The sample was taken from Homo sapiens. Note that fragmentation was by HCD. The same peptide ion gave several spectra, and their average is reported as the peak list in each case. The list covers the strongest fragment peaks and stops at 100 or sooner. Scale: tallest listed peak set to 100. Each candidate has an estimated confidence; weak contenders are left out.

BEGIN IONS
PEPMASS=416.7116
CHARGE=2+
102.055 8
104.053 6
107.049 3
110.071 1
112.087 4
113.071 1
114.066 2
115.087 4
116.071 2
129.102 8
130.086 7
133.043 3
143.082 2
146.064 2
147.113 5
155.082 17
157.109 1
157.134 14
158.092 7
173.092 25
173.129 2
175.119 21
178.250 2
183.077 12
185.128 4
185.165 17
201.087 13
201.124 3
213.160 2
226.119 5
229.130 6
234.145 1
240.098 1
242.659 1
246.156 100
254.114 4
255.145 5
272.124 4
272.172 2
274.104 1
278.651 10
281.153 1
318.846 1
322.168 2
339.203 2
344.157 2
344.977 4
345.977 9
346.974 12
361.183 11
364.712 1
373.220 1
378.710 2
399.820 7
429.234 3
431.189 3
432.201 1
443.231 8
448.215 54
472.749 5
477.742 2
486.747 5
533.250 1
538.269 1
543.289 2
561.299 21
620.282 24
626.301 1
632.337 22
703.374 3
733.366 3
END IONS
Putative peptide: EAALSDAR - 0.99
PTMs: none; Monoisotopic mass: 831.4086 Da; Explained intensity: 64%; Bond coverage: 7 of 7
Labelled peaks: {"102.055": "a1", "112.087": "R-NH3 immonium", "115.087": "internal-AA-CO", "143.082": "internal-AA", "157.109": "y1-H2O", "157.134": "internal-AL-CO", "158.092": "y1-NH3", "173.092": "a2", "173.129": "internal-LS-CO", "175.119": "y1", "183.077": "b2-H2O", "185.128": "internal-AL", "201.087": "b2", "201.124": "internal-LS", "229.130": "y2-NH3", "246.156": "y2", "254.114": "b3-H2O", "272.124": "b3", "274.104": "internal-SDA", "281.153": "y5²⁺", "344.157": "y3-NH3", "361.183": "y3", "431.189": "y4-NH3", "448.215": "y4", "543.289": "y5-H2O", "561.299": "y5", "632.337": "y6", "703.374": "y7"}